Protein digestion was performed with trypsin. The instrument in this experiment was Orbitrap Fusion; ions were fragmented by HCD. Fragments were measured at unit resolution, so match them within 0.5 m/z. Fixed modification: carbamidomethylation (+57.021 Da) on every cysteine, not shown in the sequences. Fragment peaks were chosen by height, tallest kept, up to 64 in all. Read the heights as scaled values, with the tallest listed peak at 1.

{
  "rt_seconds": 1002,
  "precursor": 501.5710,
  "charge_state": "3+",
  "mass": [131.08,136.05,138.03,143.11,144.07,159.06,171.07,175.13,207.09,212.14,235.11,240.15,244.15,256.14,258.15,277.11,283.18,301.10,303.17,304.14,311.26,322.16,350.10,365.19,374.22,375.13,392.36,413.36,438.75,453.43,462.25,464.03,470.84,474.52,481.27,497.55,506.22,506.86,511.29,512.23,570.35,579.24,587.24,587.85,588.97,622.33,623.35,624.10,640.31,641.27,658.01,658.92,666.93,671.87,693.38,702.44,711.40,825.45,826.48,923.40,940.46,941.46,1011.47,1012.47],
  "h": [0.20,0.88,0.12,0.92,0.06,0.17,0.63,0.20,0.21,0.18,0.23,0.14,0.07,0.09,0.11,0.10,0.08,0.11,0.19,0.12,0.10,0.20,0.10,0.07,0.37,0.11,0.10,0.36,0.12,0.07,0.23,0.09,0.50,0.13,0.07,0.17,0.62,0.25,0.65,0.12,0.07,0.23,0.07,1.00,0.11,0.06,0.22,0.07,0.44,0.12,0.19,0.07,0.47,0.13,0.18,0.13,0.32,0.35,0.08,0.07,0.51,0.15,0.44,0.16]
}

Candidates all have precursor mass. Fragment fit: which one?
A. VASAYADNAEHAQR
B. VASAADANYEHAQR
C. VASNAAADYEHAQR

A. Matched fragment ions of the b and y series: 19 for A, 12 for B and 11 for C.

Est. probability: 99%
Annotation:
587.85: y10²⁺
143.11: a2
136.05: immonium Y
511.29: y4
171.07: b2
506.22: y9²⁺
940.46: y8
470.84: y8²⁺
666.93: y12²⁺
1011.47: y9
640.31: y5
374.22: y3
413.36: y7²⁺
825.45: y7
711.40: y6
623.35: y11²⁺ or y5-NH3
175.13: y1
303.17: y2
693.38: y6-H2O or y13-H2O²⁺
1012.47: y9 13C
941.46: y8 13C
240.15: b3-H2O
702.44: y13²⁺
641.27: y5 13C
512.23: y4 13C
258.15: b3
375.13: y3 13C
392.36: y10³⁺
311.26: b4-H2O
256.14: y4²⁺
826.48: y7 13C
923.40: y8-NH3
622.33: y5-H2O